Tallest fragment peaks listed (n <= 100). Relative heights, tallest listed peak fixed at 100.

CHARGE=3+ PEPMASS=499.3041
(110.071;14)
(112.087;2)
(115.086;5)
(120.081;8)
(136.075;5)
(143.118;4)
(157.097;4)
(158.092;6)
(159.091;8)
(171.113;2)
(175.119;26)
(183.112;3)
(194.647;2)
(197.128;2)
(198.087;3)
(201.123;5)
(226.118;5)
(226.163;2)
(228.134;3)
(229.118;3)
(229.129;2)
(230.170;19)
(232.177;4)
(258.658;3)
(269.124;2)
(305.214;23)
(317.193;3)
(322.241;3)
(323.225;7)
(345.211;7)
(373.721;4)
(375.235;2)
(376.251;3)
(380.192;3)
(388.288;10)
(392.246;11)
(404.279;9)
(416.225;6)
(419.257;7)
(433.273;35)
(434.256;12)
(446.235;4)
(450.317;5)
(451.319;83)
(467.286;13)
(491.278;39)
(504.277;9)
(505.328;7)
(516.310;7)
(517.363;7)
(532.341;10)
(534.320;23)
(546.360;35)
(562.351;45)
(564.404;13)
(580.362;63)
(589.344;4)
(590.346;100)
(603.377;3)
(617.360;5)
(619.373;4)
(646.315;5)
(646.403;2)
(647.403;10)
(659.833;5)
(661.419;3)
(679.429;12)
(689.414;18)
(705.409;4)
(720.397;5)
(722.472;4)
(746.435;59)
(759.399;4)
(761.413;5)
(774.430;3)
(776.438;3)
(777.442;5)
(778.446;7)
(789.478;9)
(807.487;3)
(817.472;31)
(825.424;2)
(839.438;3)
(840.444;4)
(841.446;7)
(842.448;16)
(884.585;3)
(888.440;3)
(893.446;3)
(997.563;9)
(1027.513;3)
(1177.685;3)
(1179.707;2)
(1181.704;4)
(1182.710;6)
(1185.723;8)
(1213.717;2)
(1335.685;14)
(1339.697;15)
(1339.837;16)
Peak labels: y1 (451.319), y1²⁺ (226.163), y2 (580.362), y3 (679.429), y5 (807.487), b1 (434.256), b2 (491.278), b3 (590.346), b4 (689.414), b5 (746.435), b6 (817.472), y3-H2O (661.419), y5-H2O (789.478), a3 (562.351), internal-AV-CO (143.118), internal-GV (157.097), internal-AV (171.113), internal-VE-CO (201.123), internal-VGA (228.134), internal-VE (229.118), intact tag (305.214)
Likeliest peptide: (tmtpro)-EGVVGAVEK(tmtpro) (99%)
Mods: a TMTpro tag on the N-terminus and a TMTpro tag on K9
Theoretical neutral mass: 1494.8903 Da
Mass error: +0.1 ppm
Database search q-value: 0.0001
Protein: Gamma-synuclein (Sncg, Q9Z0F7)
Residues: 13-21
Measured neutral mass: 1494.890 Da
Residues the ladder does not order: none
Probably co-isolated: (tmtpro)-FRELAEEAAR (3+), giving y1 (175.119), y3 (317.193), y4 (446.235), y6 (646.315), y7 (759.399), y8 (888.440)

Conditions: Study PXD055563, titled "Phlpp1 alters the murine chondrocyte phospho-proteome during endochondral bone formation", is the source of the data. The sample under study is from Mus musculus. Sample conditions: material: chondrocytes; extract: total protein (unenriched); fraction: 12. Cleavage enzyme: trypsin. The measurements were made on Orbitrap Fusion Lumos.